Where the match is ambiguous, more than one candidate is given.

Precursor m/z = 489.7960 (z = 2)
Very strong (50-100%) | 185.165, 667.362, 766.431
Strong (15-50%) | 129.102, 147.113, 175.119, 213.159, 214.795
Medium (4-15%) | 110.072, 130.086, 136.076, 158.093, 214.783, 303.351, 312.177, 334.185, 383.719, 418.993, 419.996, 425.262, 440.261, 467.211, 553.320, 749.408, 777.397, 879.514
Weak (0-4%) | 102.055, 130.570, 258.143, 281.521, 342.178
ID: VIVNQLHR
Confidence: 0.99
Modifications: none
Theoretical neutral mass: 977.5770 Da
Mass error: +0.4 ppm
Share of listed intensity explained: 71%
Backbone bonds with an ion: 7 of 7
From protein: DNA-directed RNA polymerase subunit beta (rpoB, B9L7J6)
Protein positions: 147-154
Neutral mass: 977.577 Da
Order taken from the database: none
Assigned peaks: {"H immonium": 110.072, "y1-NH3": 158.093, "y1": 175.119, "a2": 185.165, "b2": 213.159, "y2": 312.177, "y5(2+)": 334.185, "internal-VNQ": 342.178, "y6(2+)": 383.719, "y3": 425.262, "y7(2+)": 440.261, "y4": 553.320, "y5": 667.362, "y6-NH3": 749.408, "y6": 766.431, "y7": 879.514}

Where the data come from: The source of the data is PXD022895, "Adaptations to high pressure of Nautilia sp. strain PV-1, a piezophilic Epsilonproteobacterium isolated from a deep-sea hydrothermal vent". In terms of species, the sample is from Nautilia sp. PV-1. The study examines how hydrostatic pressure affects protein expression in a piezophilic, thermophilic, chemolithoautotrophic deep-sea vent bacterium. Cells were grown in a high-pressure continuous culture at high pressure (20 MPa) and low pressure, and in low-pressure batch culture, and compared by label-free spectral-counting proteomics with two biological and two technical replicates. Experimental condition: strain: PV-1; material: cells; genome: NZ_CP026530. The proteins had been digested by trypsin. Note that the instrument was Q Exactive HF.